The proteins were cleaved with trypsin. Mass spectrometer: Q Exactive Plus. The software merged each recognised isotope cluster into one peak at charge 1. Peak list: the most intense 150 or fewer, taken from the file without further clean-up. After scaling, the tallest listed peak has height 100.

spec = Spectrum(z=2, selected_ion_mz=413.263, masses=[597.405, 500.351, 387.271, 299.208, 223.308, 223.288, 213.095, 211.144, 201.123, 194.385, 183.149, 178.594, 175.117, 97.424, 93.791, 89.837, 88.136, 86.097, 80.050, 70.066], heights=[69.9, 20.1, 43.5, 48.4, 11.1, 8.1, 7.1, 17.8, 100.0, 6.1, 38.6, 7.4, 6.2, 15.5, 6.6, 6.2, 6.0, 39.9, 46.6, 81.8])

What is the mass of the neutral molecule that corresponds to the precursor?
In daltons, 824.511, from (m/z − 1.00728) × 2.

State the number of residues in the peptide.
7 residues in total.

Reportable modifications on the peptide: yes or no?
No reportable modification.

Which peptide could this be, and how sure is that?
DIPIVLR
Conf.: confident

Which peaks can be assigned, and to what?
70.07 Imm-P; 86.10 Imm-L/I; 175.12 y1; 183.15 IP-CO internal; 201.12 a2; 211.14 IP internal; 299.21 y5++; 387.27 y3; 500.35 y4; 597.41 y5

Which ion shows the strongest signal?
At m/z 201.123 the ion is a2, which denotes the first 2 residues (DI), charge 1+, minus CO.

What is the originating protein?
Putative aldolase LsrF (lsrF, A0A060HEH8), residues 70 to 76.

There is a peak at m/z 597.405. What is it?
What appears at m/z 597.405 is y5, namely the last 5 residues (PIVLR), charge 1+.

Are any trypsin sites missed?
No, none.